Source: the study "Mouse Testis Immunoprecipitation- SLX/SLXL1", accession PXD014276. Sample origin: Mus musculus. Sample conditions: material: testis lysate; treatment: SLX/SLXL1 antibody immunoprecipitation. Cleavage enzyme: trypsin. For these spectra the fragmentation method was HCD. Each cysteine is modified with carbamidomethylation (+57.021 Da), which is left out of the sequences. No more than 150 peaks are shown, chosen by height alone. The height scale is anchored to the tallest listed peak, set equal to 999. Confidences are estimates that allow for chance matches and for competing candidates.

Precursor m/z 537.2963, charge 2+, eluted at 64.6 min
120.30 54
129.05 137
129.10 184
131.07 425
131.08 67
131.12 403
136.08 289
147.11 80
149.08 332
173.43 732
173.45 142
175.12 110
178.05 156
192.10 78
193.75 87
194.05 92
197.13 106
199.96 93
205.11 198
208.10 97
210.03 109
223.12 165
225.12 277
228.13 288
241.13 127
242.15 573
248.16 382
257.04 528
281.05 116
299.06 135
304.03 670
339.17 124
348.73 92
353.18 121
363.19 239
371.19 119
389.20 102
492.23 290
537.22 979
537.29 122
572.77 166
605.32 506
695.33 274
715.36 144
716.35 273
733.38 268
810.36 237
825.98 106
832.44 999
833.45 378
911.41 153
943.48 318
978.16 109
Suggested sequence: LQVQLEDTK
Assignment confidence: 99%
Not ruled out: n/a
Modified residues: none | Error: +1.5 ppm | Explained intensity: 39% | Bonds covered: 7 of 8 | Organism: Mus musculus | Observed mass: 1072.578 Da
Labelled peaks: 129.10 y1-H2O, 147.11 y1, 225.12 b2-NH3, 242.15 b2, 248.16 y2, 363.19 y3, 371.19 internal QLE, 492.23 y4, 537.29 prec++, 605.32 y5, 715.36 y6-H2O, 716.35 y6-NH3, 733.38 y6, 832.44 y7, 833.45 y7 isotope, 943.48 y8-NH3